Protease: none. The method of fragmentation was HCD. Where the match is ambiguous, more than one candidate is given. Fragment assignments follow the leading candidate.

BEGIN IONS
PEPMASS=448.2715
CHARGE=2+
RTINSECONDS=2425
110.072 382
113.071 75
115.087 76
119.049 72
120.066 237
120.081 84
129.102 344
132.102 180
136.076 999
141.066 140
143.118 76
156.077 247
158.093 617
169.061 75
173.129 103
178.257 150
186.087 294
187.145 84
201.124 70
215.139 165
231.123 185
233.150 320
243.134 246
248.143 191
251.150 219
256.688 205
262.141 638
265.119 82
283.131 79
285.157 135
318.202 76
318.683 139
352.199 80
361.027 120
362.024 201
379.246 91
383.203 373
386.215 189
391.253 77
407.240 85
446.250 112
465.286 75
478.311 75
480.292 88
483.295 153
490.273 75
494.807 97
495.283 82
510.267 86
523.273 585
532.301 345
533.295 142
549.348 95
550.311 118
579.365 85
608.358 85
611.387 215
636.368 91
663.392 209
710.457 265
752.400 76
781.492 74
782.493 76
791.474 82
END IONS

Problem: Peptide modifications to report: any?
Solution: No modification to report.

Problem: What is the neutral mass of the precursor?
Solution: The value is 894.528 Da, the product of (m/z − 1.00728) and 2.

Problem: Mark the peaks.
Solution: 158.093 (a2), 110.072 (imm(H)), 532.301 (b5-18), 233.150 (y2), 186.087 (b2), 710.457 (y6), 611.387 (y5), 663.392 (b6), 132.102 (y1), 215.139 (y2-18), 483.295 (y4), 285.157 (b3), 550.311 (b5), 379.246 (int KHL), 480.292 (int KHLT), 352.199 (int HLT), 391.253 (y7^2+), 169.061 (b2-17), 478.311 (int VKHL), 465.286 (y4-18), 781.492 (y7)

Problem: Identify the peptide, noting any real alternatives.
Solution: NAVKHLTL
Confidence: 99%